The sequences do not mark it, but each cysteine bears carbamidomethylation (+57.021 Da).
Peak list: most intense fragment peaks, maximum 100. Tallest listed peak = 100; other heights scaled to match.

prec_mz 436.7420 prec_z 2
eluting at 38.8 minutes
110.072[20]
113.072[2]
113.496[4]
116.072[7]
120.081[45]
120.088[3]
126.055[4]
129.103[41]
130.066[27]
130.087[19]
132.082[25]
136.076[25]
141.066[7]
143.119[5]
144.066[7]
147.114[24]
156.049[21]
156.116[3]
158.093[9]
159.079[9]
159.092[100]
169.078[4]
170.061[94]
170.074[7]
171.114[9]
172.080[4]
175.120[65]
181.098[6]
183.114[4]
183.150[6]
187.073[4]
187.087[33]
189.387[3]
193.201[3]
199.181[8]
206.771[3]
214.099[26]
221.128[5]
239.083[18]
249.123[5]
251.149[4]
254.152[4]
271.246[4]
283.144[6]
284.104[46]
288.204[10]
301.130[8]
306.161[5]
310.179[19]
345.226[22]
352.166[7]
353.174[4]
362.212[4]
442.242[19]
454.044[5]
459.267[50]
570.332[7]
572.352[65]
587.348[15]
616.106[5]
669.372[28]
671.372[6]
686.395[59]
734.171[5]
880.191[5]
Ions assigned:
m/z 175.120: y1
m/z 288.204: y2
m/z 345.226: y3
m/z 459.267: y4
m/z 572.352: y5
m/z 686.395: y6
m/z 301.130: b2
m/z 158.093: y1-NH3
m/z 442.242: y4-NH3
m/z 669.372: y6-NH3
m/z 284.104: b2-NH3
m/z 143.119: internal-GI-CO
m/z 171.114: internal-GI
m/z 159.092: Imm-W
Best candidate: WNINGIR (very strong)
Modifications: none
Theoretical neutral mass: 871.4664 Da
Share of listed intensity explained: 44%
Taxon: Homo sapiens

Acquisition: Sample origin: Homo sapiens. Frag. method: HCD.